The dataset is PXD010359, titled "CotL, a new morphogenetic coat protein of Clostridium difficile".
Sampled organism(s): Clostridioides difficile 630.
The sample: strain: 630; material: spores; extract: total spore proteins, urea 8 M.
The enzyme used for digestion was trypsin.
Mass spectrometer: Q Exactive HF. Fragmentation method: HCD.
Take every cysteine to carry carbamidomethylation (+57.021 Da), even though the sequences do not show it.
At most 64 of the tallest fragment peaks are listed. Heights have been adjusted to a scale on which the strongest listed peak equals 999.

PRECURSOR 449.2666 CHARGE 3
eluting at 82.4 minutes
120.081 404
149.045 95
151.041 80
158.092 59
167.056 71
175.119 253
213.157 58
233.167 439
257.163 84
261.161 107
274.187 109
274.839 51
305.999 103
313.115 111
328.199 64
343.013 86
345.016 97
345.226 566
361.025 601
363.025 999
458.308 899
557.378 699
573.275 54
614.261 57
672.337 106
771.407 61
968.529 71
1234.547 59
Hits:
#1 FIVDGGTVVLAVR	0.99
Molecular formula: C62H104N16O17 | Calculated mass: 1344.7765 Da | Mass error: +1.1 ppm | Matched intensity: 60% | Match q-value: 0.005 | Protein match: Nitroreductase-family protein (CD630_11250, Q18AY4) | Measured neutral mass: 1344.778 Da
Peak identities: 120.081 = Imm-F, 158.092 = y(1)-NH3, 175.119 = y(1), 233.167 = a(2), 257.163 = y(2)-NH3, 261.161 = b(2), 274.187 = y(2), 328.199 = y(3)-NH3, 345.226 = y(3), 458.308 = y(4), 557.378 = y(5), 672.337 = b(7)-H2O, 771.407 = b(8)-H2O